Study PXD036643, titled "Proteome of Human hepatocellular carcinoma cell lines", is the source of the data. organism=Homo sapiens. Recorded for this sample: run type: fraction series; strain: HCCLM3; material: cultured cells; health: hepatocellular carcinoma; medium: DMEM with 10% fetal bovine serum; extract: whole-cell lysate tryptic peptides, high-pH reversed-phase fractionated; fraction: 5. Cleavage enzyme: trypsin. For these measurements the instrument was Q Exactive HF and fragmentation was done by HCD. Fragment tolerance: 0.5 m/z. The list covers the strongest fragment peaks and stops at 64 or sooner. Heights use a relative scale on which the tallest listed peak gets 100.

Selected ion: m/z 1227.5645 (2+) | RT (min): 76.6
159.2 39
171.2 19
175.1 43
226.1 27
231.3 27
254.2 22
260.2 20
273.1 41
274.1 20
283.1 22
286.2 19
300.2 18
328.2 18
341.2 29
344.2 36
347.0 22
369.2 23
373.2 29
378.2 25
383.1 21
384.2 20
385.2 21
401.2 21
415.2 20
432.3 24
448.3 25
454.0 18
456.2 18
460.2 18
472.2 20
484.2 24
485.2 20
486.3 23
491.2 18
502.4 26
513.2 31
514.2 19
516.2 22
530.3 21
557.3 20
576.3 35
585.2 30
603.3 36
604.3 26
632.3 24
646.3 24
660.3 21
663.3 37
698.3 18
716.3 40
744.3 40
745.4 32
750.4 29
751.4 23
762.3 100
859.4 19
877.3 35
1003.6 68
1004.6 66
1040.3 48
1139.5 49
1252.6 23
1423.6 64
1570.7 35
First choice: TGNAGEWC(+57.02)LMESDPGVFTELIK
How sure: 99%
Alternatives: none
Modified residues: carbamidomethylation on C8
Molecular formula: C107H164N26O36S2
Error: -4.0 ppm
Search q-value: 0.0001
Protein match: Ubiquitin carboxyl-terminal hydrolase isozyme L5 (UCHL5, Q9Y5K5)
Residues: 2-23
Species: Homo sapiens
Measured neutral mass: 2453.114 Da
Fragment assignments: 260.2 is y2, 273.1 is b3, 344.2 is b4, 373.2 is y3 or a5, 383.1 is b5-H2O, 401.2 is b5, 502.4 is y4, 513.2 is b6-NH3, 530.3 is b6, 603.3 is y5, 698.3 is b7-H2O, 716.3 is b7, 750.4 is y6, 859.4 is b8-NH3, 1003.6 is y9